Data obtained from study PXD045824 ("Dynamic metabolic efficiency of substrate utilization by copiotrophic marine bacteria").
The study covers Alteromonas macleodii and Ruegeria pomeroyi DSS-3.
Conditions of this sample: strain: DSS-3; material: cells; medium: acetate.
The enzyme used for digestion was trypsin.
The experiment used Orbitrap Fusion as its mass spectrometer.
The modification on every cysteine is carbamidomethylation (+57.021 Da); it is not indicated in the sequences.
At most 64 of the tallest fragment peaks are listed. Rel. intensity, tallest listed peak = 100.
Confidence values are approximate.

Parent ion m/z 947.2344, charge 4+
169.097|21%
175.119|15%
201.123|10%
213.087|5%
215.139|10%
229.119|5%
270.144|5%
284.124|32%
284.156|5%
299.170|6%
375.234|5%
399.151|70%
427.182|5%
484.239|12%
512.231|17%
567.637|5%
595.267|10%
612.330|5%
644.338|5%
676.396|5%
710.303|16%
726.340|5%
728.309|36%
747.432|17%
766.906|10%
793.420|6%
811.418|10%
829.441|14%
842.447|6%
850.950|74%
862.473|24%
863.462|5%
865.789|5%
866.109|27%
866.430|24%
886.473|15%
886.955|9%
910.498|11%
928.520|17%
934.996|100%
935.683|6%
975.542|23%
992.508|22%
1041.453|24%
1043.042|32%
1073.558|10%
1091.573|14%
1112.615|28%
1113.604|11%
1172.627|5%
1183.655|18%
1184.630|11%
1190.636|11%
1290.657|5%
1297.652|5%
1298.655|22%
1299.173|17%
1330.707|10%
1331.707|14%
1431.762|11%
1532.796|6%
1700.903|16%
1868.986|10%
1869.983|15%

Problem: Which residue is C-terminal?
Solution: Arginine, R.

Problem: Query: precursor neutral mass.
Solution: 3784.908 Da, where the mass equals 4 times (m/z − 1.00728).

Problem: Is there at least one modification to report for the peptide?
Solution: No.

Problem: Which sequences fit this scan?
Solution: AGSITSIQAVYVPADDLTDPAPATTFAHLDATTVLSR (almost certain)

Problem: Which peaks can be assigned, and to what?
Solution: [(175.119, "y1 +R"), (375.234, "y3 +LS"), (676.396, "y6 +TTV"), (747.432, "y7 +A"), (862.473, "y8 +D"), (975.542, "y9 +L"), (1112.615, "y10 +H"), (1183.655, "y11 +A"), (1330.707, "y12 +F"), (1431.762, "y13 +T"), (1532.796, "y14 +T"), (766.906, "y14++"), (1700.903, "y16 +PA"), (850.950, "y16++"), (567.637, "y16+++"), (886.473, "y17++ +A"), (1868.986, "y18 +P"), (934.996, "y18++"), (992.508, "y19++ +D"), (1043.042, "y20++ +T"), (1298.655, "y25++"), (866.109, "y25+++"), (829.441, "b9"), (928.520, "b10 +V"), (1091.573, "b11 +Y"), (1190.636, "b12 +V"), (793.420, "y15-H2O++"), (842.447, "y16-NH3++"), (612.330, "b7-H2O"), (811.418, "b9-H2O"), (910.498, "b10-H2O"), (1073.558, "b11-H2O"), (1172.627, "b12-H2O"), (169.097, "PA internal"), (201.123, "SI internal"), (213.087, "DP internal"), (215.139, "IT internal"), (229.119, "DL internal"), (270.144, "PAT internal"), (284.124, "PAD internal"), (299.170, "QAV internal"), (399.151, "PADD internal"), (1331.707, "y12 isotope"), (1869.983, "y18 isotope")]

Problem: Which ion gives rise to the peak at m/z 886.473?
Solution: The ion y17++ gives the peak at m/z 886.473; it corresponds to the last 17 residues (APATTFAHLDATTVLSR), charge 2+.